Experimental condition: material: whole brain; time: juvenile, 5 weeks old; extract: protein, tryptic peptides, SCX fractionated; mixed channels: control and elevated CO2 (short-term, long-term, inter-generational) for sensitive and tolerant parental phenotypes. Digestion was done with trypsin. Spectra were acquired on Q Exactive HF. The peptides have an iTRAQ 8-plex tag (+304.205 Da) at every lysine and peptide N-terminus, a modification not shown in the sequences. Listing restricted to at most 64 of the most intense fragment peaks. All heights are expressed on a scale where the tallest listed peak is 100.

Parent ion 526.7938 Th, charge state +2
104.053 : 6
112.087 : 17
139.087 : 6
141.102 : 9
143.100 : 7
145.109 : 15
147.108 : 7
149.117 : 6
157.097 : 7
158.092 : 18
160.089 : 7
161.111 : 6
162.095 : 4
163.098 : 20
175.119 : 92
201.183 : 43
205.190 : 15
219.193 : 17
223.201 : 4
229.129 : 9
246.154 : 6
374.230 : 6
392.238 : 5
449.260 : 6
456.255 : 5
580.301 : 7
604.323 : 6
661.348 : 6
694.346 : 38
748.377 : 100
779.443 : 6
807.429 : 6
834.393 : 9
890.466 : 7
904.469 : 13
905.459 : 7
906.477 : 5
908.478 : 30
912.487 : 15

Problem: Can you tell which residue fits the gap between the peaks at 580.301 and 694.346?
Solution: Observed difference: 114.045. Matching residue: asparagine (N). Residue mass: 114.043.

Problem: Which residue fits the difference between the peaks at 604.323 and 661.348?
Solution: The gap amounts to 57.025; the matching residue is glycine (G) at residue mass 57.021.

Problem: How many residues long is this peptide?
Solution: Number of residues: 7.

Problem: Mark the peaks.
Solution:
mz,ion
175.119,y1
246.154,y2
604.323,y5
661.348,y6
392.238,b1
449.260,b2
580.301,b3
694.346,b4
807.429,b5
158.092,y1-NH3
229.129,y2-NH3
456.255,y4-NH3
104.053,M immonium
112.087,R-NH3 immonium

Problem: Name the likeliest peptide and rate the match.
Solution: {"SGMNIAR": "99%"}

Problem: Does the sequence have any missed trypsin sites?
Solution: No missed cleavages.

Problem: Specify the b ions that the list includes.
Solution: b1, b2, b3, b4 and b5.